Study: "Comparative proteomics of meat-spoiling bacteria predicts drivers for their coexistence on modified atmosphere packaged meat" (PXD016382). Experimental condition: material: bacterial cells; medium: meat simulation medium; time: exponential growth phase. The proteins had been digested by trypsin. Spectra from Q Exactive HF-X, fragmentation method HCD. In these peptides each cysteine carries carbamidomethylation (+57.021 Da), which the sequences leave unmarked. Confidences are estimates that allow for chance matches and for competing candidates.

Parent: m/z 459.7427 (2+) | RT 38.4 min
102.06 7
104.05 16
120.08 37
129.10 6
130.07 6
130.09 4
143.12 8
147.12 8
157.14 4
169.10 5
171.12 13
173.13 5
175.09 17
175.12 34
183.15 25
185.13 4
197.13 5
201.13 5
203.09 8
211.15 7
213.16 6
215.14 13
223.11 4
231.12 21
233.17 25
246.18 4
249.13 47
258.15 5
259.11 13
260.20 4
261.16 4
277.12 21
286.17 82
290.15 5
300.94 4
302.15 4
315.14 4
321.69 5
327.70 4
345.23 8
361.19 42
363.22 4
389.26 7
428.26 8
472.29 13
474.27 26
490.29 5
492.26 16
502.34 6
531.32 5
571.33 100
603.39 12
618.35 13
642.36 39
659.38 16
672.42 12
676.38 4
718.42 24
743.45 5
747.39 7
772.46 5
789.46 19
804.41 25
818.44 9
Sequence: EFAPIADR (confident, 99%)
Chemical formula: C41H63N11O13; Monoisotopic mass: 917.4607 Da; Explained intensity: 54%; Order not shown by the fragments: E1-F2
Identified fragments: 102.06 a1; 120.08 immonium F; 157.14 int. IA-CO; 169.10 int. AP; 175.12 y1; 183.15 int. PI-CO; 185.13 int. IA; 211.15 int. PI; 249.13 a2; 259.11 b2-H2O; 277.12 b2; 286.17 y5²⁺; 290.15 y2; 321.69 y6²⁺; 361.19 y3; 474.27 y4; 571.33 y5; 642.36 y6